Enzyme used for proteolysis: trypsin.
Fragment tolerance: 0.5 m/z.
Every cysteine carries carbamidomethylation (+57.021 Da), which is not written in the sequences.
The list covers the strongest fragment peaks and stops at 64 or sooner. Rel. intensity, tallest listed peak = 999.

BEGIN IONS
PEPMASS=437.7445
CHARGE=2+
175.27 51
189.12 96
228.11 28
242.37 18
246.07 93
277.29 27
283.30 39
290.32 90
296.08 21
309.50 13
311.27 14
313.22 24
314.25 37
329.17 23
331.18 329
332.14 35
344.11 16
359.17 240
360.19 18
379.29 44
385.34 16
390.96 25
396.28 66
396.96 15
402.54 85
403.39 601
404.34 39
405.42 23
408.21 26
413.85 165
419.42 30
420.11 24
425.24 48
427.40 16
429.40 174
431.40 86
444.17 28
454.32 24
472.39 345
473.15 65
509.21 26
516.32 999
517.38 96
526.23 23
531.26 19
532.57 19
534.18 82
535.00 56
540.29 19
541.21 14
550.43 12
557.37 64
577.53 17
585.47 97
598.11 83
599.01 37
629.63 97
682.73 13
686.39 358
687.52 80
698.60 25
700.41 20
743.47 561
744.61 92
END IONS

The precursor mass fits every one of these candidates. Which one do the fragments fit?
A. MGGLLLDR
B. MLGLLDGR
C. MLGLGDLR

Candidate A.

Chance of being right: 99%
What each peak is:
175.27 y1
189.12 b2
228.11 b3-H2O
246.07 b3
290.32 y2
359.17 b4
360.19 b4 isotope
403.39 y3
404.34 y3 isotope
454.32 b5-H2O
472.39 b5
516.32 y4
517.38 y4 isotope
557.37 a6
585.47 b6
629.63 y5
686.39 y6
687.52 y6 isotope
700.41 b7
743.47 y7
744.61 y7 isotope